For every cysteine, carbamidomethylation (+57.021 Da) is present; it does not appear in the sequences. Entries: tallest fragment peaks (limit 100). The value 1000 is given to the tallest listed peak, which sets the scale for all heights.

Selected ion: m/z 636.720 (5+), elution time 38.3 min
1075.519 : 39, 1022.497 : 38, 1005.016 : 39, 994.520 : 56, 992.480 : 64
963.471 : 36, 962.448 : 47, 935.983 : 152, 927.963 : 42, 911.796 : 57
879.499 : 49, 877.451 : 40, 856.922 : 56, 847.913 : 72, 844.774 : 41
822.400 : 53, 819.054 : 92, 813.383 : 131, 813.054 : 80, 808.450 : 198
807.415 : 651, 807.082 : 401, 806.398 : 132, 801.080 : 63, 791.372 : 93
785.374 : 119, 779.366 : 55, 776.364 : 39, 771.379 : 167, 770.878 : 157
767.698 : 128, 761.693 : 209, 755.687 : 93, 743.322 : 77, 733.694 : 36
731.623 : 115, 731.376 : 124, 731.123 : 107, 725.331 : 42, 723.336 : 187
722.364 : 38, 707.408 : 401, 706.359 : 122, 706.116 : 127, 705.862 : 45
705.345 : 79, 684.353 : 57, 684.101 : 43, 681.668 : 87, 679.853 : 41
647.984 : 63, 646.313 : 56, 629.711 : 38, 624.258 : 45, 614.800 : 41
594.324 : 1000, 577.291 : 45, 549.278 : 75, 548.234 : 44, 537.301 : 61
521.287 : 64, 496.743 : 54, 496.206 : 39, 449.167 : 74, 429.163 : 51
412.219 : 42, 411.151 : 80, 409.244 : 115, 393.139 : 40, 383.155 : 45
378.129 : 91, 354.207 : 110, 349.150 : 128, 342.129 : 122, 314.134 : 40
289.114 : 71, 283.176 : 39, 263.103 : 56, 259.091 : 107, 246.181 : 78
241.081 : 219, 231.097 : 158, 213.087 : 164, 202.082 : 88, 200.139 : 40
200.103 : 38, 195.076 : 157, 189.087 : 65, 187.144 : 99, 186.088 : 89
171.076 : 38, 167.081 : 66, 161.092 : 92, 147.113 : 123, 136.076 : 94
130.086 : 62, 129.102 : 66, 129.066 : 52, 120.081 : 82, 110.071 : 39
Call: EETSSNLPGKEHPGRPPSSPTDATIGQYVK (prob. 0.90)
Elemental formula: C136H215N39O49; Calculated monoisotopic mass: 3178.5531 Da; Intensity explained: 56%; Cleavages seen: 14 of 29; Source protein: KN motif and ankyrin repeat domain-containing protein 4 (KANK4, Q5T7N3); Location: 536-565; Organism: Homo sapiens; Measured neutral mass: 3178.564 Da; Order not shown by the fragments: T3-S4, S5-N6, P8-H12, P13-T21
Fragment annotation:
147.113	y1
246.181	y2
409.244	y3
537.301	y4
594.324	y5
707.408	y6
354.207	y6++
808.450	y7
879.499	y8
994.520	y9
935.983	y18++
807.082	y23+++
844.774	y24+++
911.796	y26+++
259.091	b2
767.698	b22+++
791.372	b23+++
129.102	y1-H2O
130.086	y1-NH3
577.291	y5-NH3
241.081	b2-H2O
342.129	b3-H2O
429.163	b4-H2O
743.322	b7-H2O
723.336	b14-H2O++
231.097	a2
161.092	internal TS-CO
171.076	internal TS-H2O
186.088	internal GQ
189.087	internal TS
202.082	internal SN
283.176	internal PGK
289.114	internal SSN
314.134	internal PTD
349.150	internal GQY
412.219	internal SNLP
549.278	internal PGKEH
110.071	imm. H
136.076	imm. Y
807.415	y23+++ isotope

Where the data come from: Species: Homo sapiens. Proteolysis: trypsin. The method of fragmentation was HCD.